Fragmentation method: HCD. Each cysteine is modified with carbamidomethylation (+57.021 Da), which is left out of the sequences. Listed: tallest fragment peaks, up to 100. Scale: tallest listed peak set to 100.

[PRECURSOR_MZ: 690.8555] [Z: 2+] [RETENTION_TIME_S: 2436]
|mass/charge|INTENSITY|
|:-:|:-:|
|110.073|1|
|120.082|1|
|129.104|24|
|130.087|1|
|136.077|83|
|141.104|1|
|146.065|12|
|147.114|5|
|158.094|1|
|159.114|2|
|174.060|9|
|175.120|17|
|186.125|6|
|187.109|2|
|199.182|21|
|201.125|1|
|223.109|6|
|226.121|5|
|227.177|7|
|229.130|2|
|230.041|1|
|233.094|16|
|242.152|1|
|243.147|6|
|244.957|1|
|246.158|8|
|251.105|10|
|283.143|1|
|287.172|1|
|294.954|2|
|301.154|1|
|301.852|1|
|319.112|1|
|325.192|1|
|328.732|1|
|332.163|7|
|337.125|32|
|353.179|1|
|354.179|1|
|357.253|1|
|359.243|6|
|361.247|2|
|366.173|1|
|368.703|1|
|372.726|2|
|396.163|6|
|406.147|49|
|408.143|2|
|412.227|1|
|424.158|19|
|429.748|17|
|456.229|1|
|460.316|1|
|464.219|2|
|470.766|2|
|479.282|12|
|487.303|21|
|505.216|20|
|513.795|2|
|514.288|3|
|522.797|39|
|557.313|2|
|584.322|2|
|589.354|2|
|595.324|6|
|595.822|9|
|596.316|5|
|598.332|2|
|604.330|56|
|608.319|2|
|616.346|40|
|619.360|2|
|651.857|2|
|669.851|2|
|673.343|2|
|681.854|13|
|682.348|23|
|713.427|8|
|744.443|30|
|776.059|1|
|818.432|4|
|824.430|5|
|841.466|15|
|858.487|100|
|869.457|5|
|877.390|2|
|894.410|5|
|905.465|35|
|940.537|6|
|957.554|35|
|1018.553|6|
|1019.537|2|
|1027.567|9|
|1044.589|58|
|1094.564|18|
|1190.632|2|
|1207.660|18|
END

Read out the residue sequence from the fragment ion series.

Since the precursor at m/z 690.8555 has charge 2+, its neutral mass is 1379.696 Da.

y ions in order from the C-terminus, measured from water plus a proton (19.018):
y1 175.120: +156.102 = R
y2 246.158: +71.038 = A
y3 359.243: +113.085 = L/I
y4 487.303: +128.060 = Q
y5 616.346: +129.043 = E
y6 744.443: +128.097 = K
y7 858.487: +114.044 = N
y8 957.554: +99.067 = V
y9 1044.589: +87.035 = S
y10 1207.660: +163.071 = Y
Going from the last y ion to the whole peptide (MH+): 173.04 = M with the terminal +42.01

b series, read from the N-terminus, beginning at a proton (1.007):
b1 174.060: +173.053 = M with the terminal +42.01
b2 337.125: +163.065 = Y
b3 424.158: +87.033 = S
b 894.410: +470.252 = unidentified residues

matched_peptide = [Acetyl]-MYSVNKEQLAR; calculated_mass = 1379.687 Da. The mass differences alone cannot distinguish L from I.

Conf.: very strong
Labelled peaks: y7 858.487, immonium Y 136.077, y9 1044.589, y10^2 604.330, b3-18 406.147, y5 616.346, y9^2 522.797, y8 957.554, b2 337.125, y6 744.443, parent-17^2 682.348, y4 487.303, b4-18 505.216, b3 424.158, y10 1207.660, y7^2 429.748, y1 175.120, YS-18 internal 233.094, y7-17 841.466, parent-18^2 681.854, y8^2 479.282, a1 146.065, YS internal 251.105, y10-17^2 595.822, b1 174.060, y9-17 1027.567, y2 246.158, NK internal 243.147, y3 359.243, y10-18^2 595.324, YS-28 internal 223.109, y8-17 940.537, a3 396.163, b7 894.410, y9-17^2 514.288, SV internal 187.109, SV-28 internal 159.114, y5-18 598.332, YSVN internal 464.219, y10-17 1190.632, b7-17 877.390, y2-17 229.130, y8-17^2 470.766, y9-18^2 513.795, y6^2 372.726, SVN-18 internal 283.143, y1-17 158.094, SVN internal 301.154, b2-18 319.112, QL internal 242.152